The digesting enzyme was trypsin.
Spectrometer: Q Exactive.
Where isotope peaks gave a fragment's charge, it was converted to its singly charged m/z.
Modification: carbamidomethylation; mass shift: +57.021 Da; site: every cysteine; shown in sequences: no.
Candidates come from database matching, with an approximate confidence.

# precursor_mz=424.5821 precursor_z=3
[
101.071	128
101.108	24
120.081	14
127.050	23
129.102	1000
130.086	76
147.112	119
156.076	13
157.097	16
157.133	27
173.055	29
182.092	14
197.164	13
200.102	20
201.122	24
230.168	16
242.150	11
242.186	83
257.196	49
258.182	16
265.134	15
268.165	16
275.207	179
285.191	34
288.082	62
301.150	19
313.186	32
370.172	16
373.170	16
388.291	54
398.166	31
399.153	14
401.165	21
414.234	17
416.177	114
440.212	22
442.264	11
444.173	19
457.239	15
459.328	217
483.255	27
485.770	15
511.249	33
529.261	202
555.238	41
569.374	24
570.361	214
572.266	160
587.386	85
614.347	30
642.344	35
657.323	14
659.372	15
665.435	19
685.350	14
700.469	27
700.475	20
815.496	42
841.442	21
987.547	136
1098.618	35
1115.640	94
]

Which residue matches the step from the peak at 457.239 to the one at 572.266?
Gap of 115.027 observed, consistent with residue mass 115.027 for aspartate (D).

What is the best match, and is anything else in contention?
{"IQSQDIKALQK": 0.98}

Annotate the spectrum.
101.071 [imm(Q)] | 101.108 [imm(K)] | 129.102 [y1-H2O] | 130.086 [y1-NH3] | 147.112 [y1] | 242.150 [b2] | 313.186 [internal-ALQ] | 440.212 [b4-NH3] | 442.264 [y4-NH3] | 457.239 [b4] | 555.238 [b5-NH3] | 570.361 [y5-NH3] | 572.266 [b5] | 587.386 [y5] | 685.350 [b6] | 700.469 [y6] | 815.496 [y7]

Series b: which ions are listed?
b2, b4, b5 and b6.

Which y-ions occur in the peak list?
y1, y5, y6 and y7.

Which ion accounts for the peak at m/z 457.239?
m/z: 457.239 | Ion: b4 | Description: the first 4 residues (IQSQ), charge 1+